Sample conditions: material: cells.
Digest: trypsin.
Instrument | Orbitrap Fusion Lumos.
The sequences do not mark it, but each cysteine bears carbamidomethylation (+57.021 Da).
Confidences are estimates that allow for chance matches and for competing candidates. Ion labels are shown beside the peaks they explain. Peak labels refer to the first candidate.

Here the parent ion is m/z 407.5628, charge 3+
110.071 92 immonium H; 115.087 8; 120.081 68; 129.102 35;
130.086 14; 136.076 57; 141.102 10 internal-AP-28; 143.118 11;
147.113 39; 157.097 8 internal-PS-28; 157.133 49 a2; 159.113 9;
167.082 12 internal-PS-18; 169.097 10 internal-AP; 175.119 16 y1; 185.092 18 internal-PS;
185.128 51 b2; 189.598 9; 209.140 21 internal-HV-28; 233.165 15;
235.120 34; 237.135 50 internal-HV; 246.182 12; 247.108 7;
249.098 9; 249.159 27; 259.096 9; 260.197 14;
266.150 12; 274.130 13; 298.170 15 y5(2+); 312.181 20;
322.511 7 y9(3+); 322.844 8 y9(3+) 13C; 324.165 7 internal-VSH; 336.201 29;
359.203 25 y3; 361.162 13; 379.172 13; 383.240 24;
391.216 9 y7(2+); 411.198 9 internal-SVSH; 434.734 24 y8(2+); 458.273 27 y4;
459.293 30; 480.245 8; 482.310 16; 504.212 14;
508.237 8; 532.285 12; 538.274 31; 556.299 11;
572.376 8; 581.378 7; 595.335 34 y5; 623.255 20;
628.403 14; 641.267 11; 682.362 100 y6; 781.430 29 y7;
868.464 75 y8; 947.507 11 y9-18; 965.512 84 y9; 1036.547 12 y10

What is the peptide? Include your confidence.
LAAPSVSHVSPR, 99%